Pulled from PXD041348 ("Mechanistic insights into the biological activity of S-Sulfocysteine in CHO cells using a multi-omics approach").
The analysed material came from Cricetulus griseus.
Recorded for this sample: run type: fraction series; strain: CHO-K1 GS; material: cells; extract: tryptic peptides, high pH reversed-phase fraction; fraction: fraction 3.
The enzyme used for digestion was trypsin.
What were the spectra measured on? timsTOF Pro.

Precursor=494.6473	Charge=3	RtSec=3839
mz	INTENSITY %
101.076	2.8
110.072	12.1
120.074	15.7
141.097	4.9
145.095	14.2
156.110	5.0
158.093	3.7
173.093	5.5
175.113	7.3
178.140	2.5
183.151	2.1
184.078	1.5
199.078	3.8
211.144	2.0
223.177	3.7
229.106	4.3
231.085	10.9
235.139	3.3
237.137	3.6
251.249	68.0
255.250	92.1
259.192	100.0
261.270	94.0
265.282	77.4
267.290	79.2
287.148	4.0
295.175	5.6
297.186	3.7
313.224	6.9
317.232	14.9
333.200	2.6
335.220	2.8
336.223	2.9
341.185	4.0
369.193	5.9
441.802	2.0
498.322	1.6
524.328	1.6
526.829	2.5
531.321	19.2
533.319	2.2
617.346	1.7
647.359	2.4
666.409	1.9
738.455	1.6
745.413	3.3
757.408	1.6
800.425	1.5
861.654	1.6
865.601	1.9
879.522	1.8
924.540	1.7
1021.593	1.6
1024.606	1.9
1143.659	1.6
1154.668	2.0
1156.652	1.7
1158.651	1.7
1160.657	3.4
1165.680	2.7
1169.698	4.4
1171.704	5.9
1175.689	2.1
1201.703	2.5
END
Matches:
1) [TMTpro]-K[TMTpro]VDTAALR [0.90]
PTMs: a TMTpro tag on the N-terminus and a TMTpro tag on K1 | Molecular formula: C53[13C]14H118N14[15N]4O18 | Monoisotopic mass: 1480.9223 Da | Mass error: -1.5 ppm | Cleavages seen: 3 of 7 | Measured neutral mass: 1480.920 Da | Stretches of unproven order: V2-D3, A5-R8
Fragment annotation: {"158.093": "y1-NH3", "526.829": "b4++", "531.321": "y5", "745.413": "y7"}